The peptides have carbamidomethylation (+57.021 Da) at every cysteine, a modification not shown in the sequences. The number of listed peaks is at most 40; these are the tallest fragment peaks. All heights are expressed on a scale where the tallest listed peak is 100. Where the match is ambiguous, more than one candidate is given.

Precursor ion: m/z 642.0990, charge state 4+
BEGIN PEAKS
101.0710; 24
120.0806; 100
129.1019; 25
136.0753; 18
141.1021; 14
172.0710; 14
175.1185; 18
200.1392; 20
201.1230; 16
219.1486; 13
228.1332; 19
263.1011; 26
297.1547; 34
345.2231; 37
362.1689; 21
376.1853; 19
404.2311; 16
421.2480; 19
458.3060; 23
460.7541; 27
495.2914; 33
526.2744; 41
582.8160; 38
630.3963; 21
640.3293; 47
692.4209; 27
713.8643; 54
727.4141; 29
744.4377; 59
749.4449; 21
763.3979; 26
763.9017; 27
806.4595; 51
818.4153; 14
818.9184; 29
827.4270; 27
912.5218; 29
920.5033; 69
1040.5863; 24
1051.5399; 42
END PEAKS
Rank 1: FKQLLNPAQVFDLMNGGPHLGLR
Probability: 99%
Other contenders: none
PTMs: none
Elemental formula: C117H185N33O30S
Monoisotopic mass: 2564.3686 Da
Backbone bonds with an ion: 17 of 22
Precursor neutral mass: 2564.367 Da
What each peak is:
BEGIN PEAKS
101.0710; 24 (Imm-Q)
120.0806; 100 (Imm-F)
129.1019; 25 (none)
136.0753; 18 (none)
141.1021; 14 (none)
172.0710; 14 (int. NG)
175.1185; 18 (y1)
200.1392; 20 (int. LN-CO)
201.1230; 16 (none)
219.1486; 13 (none)
228.1332; 19 (int. LN)
263.1011; 26 (int. FD)
297.1547; 34 (int. PAQ)
345.2231; 37 (y3)
362.1689; 21 (int. VFD)
376.1853; 19 (int. FDL)
404.2311; 16 (b3)
421.2480; 19 (b7²⁺)
458.3060; 23 (y4)
460.7541; 27 (y9²⁺)
495.2914; 33 (none)
526.2744; 41 (y10²⁺)
582.8160; 38 (y11²⁺)
630.3963; 21 (b5)
640.3293; 47 (y12²⁺)
692.4209; 27 (y6)
713.8643; 54 (y13²⁺)
727.4141; 29 (b6-NH3)
744.4377; 59 (b6)
749.4449; 21 (y7)
763.3979; 26 (y14²⁺)
763.9017; 27 (y14²⁺ M+1)
806.4595; 51 (y8)
818.4153; 14 (y15-H2O²⁺)
818.9184; 29 (y15-NH3²⁺)
827.4270; 27 (y15²⁺)
912.5218; 29 (b8)
920.5033; 69 (y9)
1040.5863; 24 (b9)
1051.5399; 42 (y10)
END PEAKS

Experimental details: This one is from Homo sapiens. Conditions of this sample: extract: whole proteome; method: triplex SILAC (light/medium/heavy), basic reversed-phase fractionation, Q Exactive; silac mix: light lenalidomide 1 uM, medium lenalidomide 10 uM, heavy DMSO; fraction: 14. The protease here was trypsin. These are HCD spectra.